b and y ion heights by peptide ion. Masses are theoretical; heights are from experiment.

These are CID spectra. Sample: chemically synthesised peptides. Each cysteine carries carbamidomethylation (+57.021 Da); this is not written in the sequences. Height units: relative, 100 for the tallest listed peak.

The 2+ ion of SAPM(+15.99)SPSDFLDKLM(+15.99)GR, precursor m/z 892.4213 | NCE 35
256.129 / 1% [b3],
379.176 / 1% [y3],
403.165 / 1% [b4],
490.197 / 2% [b5],
492.260 / 2% [y4],
498.271 / 1% [y8^2],
587.249 / 1% [b6],
599.300 / 1% [y10^2],
620.355 / 14% [y5],
646.795 / 1% [b12^2],
647.827 / 3% [y11^2],
674.281 / 1% [b7],
691.343 / 5% [y12^2],
703.337 / 1% [b13^2],
735.382 / 4% [y6],
764.860 / 1% [y13^2],
776.855 / 1% [b14^2],
789.308 / 4% [b8],
805.365 / 2% [b15^2],
813.387 / 100% [y14^2],
848.466 / 5% [y7],
936.377 / 1% [b9],
995.534 / 14% [y8],
1049.461 / 2% [b10],
1110.561 / 2% [y9],
1164.488 / 7% [b11],
1197.593 / 1% [y10],
1292.583 / 2% [b12],
1294.646 / 14% [y11],
1381.678 / 5% [y12],
1405.667 / 2% [b13],
1528.713 / 1% [y13],
1552.702 / 1% [b14],
1609.724 / 1% [b15],
1625.766 / 1% [y14]

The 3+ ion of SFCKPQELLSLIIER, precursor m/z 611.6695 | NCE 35
175.119 / 2% [y1],
209.126 / 1% [y3^2],
235.108 / 6% [b2],
262.120 / 1% [b4^2],
265.668 / 1% [y4^2],
304.162 / 17% [y2],
322.211 / 1% [y5^2],
365.727 / 4% [y6^2],
374.676 / 1% [b6^2],
395.138 / 4% [b3],
417.246 / 58% [y3],
422.269 / 4% [y7^2],
439.197 / 3% [b7^2],
495.739 / 14% [b8^2],
523.233 / 21% [b4],
530.330 / 100% [y4],
543.332 / 12% [y9^2],
552.281 / 52% [b9^2],
595.797 / 34% [b10^2],
620.286 / 1% [b5],
643.414 / 90% [y5],
652.339 / 30% [b11^2],
655.888 / 3% [y11^2],
708.881 / 57% [b12^2],
719.935 / 6% [y12^2],
730.446 / 69% [y6],
748.345 / 2% [b6],
765.423 / 30% [b13^2],
799.950 / 50% [y13^2],
829.945 / 16% [b14^2],
843.530 / 14% [y7],
877.387 / 6% [b7],
956.614 / 1% [y8],
990.471 / 8% [b8],
1085.656 / 1% [y9],
1103.555 / 5% [b9],
1190.587 / 1% [b10],
1303.672 / 1% [b11],
1310.768 / 1% [y11],
1416.755 / 1% [b12]

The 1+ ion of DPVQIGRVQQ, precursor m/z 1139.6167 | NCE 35
374.203 / 1% [y3],
440.214 / 1% [b4],
530.305 / 1% [y4],
553.298 / 1% [b5],
587.326 / 1% [y5],
610.320 / 1% [b6],
700.410 / 1% [y6],
766.421 / 1% [b7],
828.469 / 1% [y7],
865.489 / 1% [b8],
927.537 / 1% [y8],
993.548 / 2% [b9],
1024.590 / 100% [y9]

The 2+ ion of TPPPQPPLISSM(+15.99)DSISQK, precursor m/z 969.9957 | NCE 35
275.171 / 1% [y2],
296.160 / 1% [b3],
362.203 / 2% [y3],
393.213 / 1% [b4],
475.287 / 1% [y4],
521.272 / 5% [b5],
562.320 / 4% [y5],
612.811 / 1% [y11^2],
618.325 / 1% [b6],
661.337 / 1% [y12^2],
677.346 / 4% [y6],
709.863 / 2% [y13^2],
715.377 / 1% [b7],
773.893 / 1% [y14^2],
822.419 / 1% [y15^2],
824.382 / 2% [y7],
828.461 / 2% [b8],
870.945 / 100% [y16^2],
911.414 / 1% [y8],
919.472 / 10% [y17^2],
941.545 / 3% [b9],
998.446 / 3% [y9],
1028.578 / 1% [b10],
1111.530 / 1% [y10],
1115.609 / 1% [b11],
1224.614 / 1% [y11],
1262.645 / 1% [b12],
1321.667 / 1% [y12],
1377.672 / 2% [b13],
1418.720 / 14% [y13],
1464.704 / 1% [b14],
1546.778 / 1% [y14],
1577.788 / 2% [b15],
1643.831 / 3% [y15],
1664.820 / 1% [b16],
1740.884 / 5% [y16]

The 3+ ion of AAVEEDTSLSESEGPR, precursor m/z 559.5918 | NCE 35
175.119 / 8% [y1],
229.622 / 3% [y4^2],
242.150 / 9% [b3],
272.172 / 18% [y2],
273.138 / 11% [y5^2],
329.193 / 100% [y3],
337.659 / 10% [y6^2],
371.193 / 12% [b4],
381.175 / 43% [y7^2],
437.717 / 10% [y8^2],
458.236 / 42% [y4],
481.233 / 2% [y9^2],
500.235 / 26% [b5],
545.268 / 79% [y5],
589.270 / 2% [y11^2],
615.262 / 4% [b6],
653.792 / 6% [y12^2],
674.310 / 42% [y6],
718.313 / 10% [y13^2],
761.342 / 41% [y7],
767.847 / 16% [y14^2],
803.342 / 5% [b8],
803.366 / 5% [y15^2],
874.427 / 3% [y8],
916.426 / 2% [b9],
961.458 / 1% [y9],
1003.458 / 1% [b10],
1062.506 / 1% [y10],
1132.500 / 1% [b11],
1177.533 / 1% [y11],
1306.576 / 1% [y12]